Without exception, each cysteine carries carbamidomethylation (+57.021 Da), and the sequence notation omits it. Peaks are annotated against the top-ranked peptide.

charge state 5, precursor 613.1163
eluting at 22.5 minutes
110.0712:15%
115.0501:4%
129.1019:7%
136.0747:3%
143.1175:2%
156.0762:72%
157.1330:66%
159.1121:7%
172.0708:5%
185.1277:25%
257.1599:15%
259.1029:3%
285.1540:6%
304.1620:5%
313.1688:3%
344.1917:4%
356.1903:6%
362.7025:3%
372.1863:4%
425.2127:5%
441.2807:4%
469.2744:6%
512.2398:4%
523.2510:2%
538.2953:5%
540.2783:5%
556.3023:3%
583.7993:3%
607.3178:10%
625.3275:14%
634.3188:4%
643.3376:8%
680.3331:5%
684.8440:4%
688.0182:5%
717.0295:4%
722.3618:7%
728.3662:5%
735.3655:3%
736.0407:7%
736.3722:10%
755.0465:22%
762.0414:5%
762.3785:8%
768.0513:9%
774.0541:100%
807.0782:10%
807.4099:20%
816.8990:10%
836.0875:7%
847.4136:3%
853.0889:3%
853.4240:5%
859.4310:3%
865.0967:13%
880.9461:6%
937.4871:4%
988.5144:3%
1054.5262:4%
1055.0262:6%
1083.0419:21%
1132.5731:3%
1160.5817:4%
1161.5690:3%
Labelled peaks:
- y1 +H, 156.0762
- y9²⁺, 540.2783
- y10²⁺ +S, 583.7993
- y11²⁺ +T, 634.3188
- y12²⁺ +T, 684.8440
- y13²⁺ +T, 735.3655
- y14²⁺ +Y, 816.8990
- y15²⁺ +K, 880.9461
- y16²⁺ +I, 937.4871
- y16³⁺, 625.3275
- y18³⁺ +ST, 688.0182
- y19³⁺ +S, 717.0295
- y20³⁺ +G, 736.0407
- y21³⁺ +G, 755.0465
- y22²⁺ +G, 1160.5817
- y22³⁺, 774.0541
- y23³⁺ +V, 807.0782
- y24³⁺ +S, 836.0875
- y25³⁺ +S, 865.0967
- b2 +AI, 185.1277
- b5 +GGG, 356.1903
- b6 +L, 469.2744
- b7 +S, 556.3023
- b8 +S, 643.3376
- b7-H2O, 538.2953
- a2, 157.1330
- a6, 441.2807
- internal GG, 115.0501
- internal GGG, 172.0708
- internal GGGS, 259.1029
- internal IGGG, 285.1540
- Imm-H, 110.0712
- Imm-Y, 136.0747
- y20³⁺ 13C, 736.3722
- y23³⁺ 13C, 807.4099
Call: AIGGGLSSVGGGSSTIKYTTTSSSSRKSYKH
Confidence: near certain
Chemical formula: C129H213N39O47 | Monoisotopic mass: 3060.5476 Da | Error: -0.8 ppm | Intensity explained: 75%

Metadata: Origin (species): Homo sapiens. Fragmentation was done with HCD.